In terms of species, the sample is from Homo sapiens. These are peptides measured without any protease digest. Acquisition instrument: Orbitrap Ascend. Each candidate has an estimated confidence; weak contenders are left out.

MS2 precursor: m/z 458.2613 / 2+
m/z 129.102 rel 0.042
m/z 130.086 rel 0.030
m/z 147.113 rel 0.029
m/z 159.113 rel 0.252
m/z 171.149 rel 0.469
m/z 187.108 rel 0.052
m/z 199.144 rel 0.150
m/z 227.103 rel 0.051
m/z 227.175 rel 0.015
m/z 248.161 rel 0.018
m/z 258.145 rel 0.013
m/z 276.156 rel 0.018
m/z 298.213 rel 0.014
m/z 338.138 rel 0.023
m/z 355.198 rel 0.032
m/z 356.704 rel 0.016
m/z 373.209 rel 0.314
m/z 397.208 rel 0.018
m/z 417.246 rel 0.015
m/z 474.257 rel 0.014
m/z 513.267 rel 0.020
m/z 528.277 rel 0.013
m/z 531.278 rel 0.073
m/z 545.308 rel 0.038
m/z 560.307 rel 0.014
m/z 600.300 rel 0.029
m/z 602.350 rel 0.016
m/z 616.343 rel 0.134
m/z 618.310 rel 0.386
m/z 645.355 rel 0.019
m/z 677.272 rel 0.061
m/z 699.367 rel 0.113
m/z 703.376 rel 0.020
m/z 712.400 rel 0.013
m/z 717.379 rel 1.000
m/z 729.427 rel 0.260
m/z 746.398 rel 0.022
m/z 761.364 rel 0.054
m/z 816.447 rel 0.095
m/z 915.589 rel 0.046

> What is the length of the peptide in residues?
Residue count: 9.

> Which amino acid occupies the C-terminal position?
K, that is, lysine.

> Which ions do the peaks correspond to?
129.102 (y1-H2O), 130.086 (y1-NH3), 147.113 (y1), 171.149 (a2), 199.144 (b2), 227.103 (int(PE)), 258.145 (y2-H2O), 276.156 (y2), 298.213 (b3), 355.198 (y3-H2O), 373.209 (y3), 474.257 (y4), 513.267 (y5-H2O), 531.278 (y5), 600.300 (y6-H2O), 618.310 (y6), 699.367 (y7-H2O), 717.379 (y7), 816.447 (y8)

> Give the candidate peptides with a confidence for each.
  VVVSGTPEK (0.99)
Looks chimeric with: SVLAQQAAK, 2+, precursor 458.27. Ions: 187.108 (b2), 417.246 (y4), 545.308 (y5), 616.343 (y6), 729.427 (y7)